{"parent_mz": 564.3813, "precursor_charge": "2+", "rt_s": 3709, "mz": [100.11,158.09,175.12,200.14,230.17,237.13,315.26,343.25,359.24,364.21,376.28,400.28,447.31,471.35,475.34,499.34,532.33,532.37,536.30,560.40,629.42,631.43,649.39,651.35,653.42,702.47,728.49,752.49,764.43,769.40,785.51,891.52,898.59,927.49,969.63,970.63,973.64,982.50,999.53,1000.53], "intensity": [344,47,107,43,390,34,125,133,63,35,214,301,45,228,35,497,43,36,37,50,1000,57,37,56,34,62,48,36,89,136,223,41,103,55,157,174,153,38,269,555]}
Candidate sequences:
1. [TMT6plex]-IGVPGVK[TMT6plex]: firm, 99%
Mods: a TMT 6/10/11-plex tag on the N-terminus and a TMT 6/10/11-plex tag on K7; Monoisotopic mass: 1126.7480 Da; Mass error: +0.1 ppm; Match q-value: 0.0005; From protein: AHNAK nucleoprotein (AHNAK, A0ABI8ARF9); Organism: Felis catus; Observed mass: 1126.748 Da
Ions assigned:
629.42: y4
499.34: b3
230.17: intact tag
400.28: b2
471.35: a3
785.51: y6
376.28: y1
343.25: b1
315.26: a1
728.49: y5
532.37: y3
752.49: b6
475.34: y2
653.42: b5

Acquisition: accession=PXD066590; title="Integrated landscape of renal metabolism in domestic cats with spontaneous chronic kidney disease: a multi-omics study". The origin of the sample is Felis catus. Experimental condition: material: kidney medulla. The peptides result from digestion with trypsin. The instrument used was Orbitrap Fusion Lumos.